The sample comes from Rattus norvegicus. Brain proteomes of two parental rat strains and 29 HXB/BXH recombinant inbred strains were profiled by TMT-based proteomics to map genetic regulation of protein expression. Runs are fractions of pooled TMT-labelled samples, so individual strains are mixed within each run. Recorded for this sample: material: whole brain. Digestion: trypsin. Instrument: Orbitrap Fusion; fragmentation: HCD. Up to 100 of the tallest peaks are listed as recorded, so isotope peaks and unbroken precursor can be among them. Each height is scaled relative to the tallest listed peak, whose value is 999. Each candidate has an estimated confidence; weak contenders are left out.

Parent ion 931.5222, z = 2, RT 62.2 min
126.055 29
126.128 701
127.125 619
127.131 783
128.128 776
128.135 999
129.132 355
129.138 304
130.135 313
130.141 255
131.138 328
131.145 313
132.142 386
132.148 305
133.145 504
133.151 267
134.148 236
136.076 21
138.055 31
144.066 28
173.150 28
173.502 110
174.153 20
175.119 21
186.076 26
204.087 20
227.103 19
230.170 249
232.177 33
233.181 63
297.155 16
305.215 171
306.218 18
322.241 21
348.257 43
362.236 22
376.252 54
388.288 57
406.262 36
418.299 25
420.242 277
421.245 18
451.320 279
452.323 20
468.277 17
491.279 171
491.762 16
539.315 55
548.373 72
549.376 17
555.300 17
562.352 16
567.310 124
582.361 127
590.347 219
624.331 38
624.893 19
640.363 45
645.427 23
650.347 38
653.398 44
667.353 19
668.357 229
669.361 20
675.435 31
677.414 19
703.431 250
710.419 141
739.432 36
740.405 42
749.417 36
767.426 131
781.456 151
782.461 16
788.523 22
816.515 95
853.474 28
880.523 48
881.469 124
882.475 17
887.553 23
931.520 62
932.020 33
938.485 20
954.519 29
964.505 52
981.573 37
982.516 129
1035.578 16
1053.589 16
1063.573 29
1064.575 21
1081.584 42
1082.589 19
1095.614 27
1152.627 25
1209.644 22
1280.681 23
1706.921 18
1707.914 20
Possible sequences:
* [TMTpro]-DFTVNTVAGAMK[TMTpro] - 0.99
Modified residues: a TMTpro tag on the N-terminus and a TMTpro tag on K12
Formula: C70[13C]14H138N16[15N]4O24S
Calculated monoisotopic mass: 1861.0265 Da
Share of listed intensity explained: 82%
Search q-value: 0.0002
Protein: Rho GTPase-activating protein 35 (Arhgap35, P81128)
Location: 1311-1322
Species: Rattus norvegicus
Neutral mass: 1861.030 Da
Order not fixed by the main ion series: none
Annotated peaks: 451.32 y1+, 582.36 y2+, 653.40 y3+, 710.42 y4+, 781.46 y5+, 880.52 y6+, 981.57 y7+, 1095.61 y8+, 420.24 b1+, 567.31 b2+, 668.36 b3+, 767.43 b4+, 881.47 b5+, 982.52 b6+, 1081.58 b7+, 1152.63 b8+, 1209.64 b9+, 1280.68 b10+, 650.35 b3-H2O+, 749.42 b4-H2O+, 964.51 b6-H2O+, 1063.57 b7-H2O+, 539.32 a2+, 640.36 a3+, 739.43 a4+, 853.47 a5+, 954.52 a6+, 1053.59 a7+, 931.52 precursor++, 305.22 cleaved tag, 126.13 reporter, 127.13 reporter, 127.13 reporter, 128.13 reporter, 128.14 reporter, 129.13 reporter, 129.14 reporter, 130.14 reporter, 130.14 reporter, 131.14 reporter, 131.15 reporter, 132.14 reporter, 132.15 reporter, 133.15 reporter, 133.15 reporter, 134.15 reporter, 306.22 cleaved tag iso1, 421.25 b1+ iso1, 452.32 y1+ iso1, 669.36 b3+ iso1, 782.46 y5+ iso1, 882.48 b5+ iso1, 932.02 precursor++ iso1, 1064.58 b7-H2O+ iso1, 1082.59 b7+ iso1